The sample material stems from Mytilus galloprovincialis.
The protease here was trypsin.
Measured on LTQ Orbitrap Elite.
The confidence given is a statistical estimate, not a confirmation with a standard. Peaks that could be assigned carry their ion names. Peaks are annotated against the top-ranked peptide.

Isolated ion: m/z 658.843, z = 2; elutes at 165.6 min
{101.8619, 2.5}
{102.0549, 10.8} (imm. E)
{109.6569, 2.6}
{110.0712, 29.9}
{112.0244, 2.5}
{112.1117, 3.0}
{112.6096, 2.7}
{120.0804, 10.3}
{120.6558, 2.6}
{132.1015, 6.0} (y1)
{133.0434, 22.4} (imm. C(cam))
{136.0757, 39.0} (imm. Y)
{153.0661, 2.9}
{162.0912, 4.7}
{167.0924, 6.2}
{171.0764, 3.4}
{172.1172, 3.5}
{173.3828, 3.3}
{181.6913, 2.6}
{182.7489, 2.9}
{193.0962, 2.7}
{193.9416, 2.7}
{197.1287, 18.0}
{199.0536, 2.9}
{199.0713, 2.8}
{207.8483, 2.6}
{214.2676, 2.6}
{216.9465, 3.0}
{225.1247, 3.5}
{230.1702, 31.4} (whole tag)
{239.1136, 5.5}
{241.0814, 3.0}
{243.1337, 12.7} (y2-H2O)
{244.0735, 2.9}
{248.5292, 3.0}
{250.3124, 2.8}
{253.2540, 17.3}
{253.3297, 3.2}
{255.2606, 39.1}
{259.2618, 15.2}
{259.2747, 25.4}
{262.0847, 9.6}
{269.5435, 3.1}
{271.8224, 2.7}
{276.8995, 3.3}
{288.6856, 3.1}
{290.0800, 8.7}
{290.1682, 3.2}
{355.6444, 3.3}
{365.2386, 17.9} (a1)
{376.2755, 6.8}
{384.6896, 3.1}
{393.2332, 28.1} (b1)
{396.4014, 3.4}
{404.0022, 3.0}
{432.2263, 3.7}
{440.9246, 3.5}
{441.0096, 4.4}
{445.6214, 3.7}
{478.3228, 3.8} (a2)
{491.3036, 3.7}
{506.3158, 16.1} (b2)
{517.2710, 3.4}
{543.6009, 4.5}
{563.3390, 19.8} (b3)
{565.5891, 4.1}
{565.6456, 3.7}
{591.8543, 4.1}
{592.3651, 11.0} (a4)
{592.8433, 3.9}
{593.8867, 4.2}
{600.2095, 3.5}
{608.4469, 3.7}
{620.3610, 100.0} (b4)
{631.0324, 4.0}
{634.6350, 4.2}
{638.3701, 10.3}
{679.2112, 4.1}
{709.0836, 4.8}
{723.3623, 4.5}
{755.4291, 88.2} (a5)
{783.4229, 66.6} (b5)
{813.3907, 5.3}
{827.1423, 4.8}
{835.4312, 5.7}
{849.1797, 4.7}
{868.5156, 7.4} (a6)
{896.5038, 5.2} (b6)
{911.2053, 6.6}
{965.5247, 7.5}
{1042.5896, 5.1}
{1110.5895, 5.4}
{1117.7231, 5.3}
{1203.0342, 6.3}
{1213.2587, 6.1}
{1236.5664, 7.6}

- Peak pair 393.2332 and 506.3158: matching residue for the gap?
  It works out to 113.0826, which fits leucine or isoleucine (L/I) (residue mass 113.0841).

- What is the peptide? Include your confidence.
  [+229.1629]-YLGGYIC[+57.0215]EI
Chance of being right: 99%

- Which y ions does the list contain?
  y1.

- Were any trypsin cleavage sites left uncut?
  Missed sites: 0.